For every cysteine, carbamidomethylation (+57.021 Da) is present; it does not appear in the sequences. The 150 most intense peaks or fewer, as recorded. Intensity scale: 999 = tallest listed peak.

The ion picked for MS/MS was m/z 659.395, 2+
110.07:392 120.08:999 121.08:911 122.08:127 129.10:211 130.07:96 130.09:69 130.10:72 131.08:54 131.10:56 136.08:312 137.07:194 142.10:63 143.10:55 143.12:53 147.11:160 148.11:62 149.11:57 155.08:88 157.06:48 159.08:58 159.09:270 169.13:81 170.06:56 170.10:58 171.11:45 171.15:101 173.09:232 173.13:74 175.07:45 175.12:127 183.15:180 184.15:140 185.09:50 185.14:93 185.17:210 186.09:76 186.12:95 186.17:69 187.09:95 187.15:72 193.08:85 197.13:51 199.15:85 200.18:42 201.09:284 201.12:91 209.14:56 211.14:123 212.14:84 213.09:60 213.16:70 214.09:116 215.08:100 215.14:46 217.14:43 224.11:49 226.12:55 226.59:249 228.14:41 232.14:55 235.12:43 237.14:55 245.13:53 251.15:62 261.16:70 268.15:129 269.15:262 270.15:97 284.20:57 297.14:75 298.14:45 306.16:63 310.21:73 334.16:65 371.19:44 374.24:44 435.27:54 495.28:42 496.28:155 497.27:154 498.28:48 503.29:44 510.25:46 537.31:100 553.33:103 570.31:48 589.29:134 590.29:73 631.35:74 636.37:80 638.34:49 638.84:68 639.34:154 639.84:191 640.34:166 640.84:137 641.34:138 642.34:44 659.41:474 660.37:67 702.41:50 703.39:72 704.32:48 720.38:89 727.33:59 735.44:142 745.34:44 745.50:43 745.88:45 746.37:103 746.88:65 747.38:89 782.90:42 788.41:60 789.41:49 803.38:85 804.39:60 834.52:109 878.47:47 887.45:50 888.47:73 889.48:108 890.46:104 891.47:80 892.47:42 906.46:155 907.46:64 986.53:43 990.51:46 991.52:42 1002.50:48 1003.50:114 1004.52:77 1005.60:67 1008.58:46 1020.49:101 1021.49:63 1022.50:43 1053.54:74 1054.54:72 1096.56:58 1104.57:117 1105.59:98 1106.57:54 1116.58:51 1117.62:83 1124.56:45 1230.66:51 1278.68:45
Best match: AELGLVVVYLNK
Confidence in the match: 0.90
Modifications: none
Elemental formula: C62H104N14O17
Calculated mass: 1316.7704 Da
Share of listed intensity explained: 11%
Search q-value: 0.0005
From protein: Peroxisomal membrane protein 11C (PEX11C, Q9LQ73)
Location: 9-20
Species: Arabidopsis thaliana
Residues the ladder does not order: A1-E2, L3-G4, L5-V6
Peaks accounted for: 129.10 y1-H2O; 130.09 y1-NH3; 136.08 Y immonium; 147.11 y1; 173.09 a2; 201.09 b2; 261.16 y2; 371.19 b4; 374.24 y3; 537.31 y4; 636.37 y5; 735.44 y6

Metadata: The sample under study is from Arabidopsis thaliana. Recorded for this sample: strain: Col-0; genotype: wild type; treatment: 15N metabolic labelling. The digest was prepared with trypsin. Spectra were acquired by HCD fragmentation; the instrument was Orbitrap Exploris 240.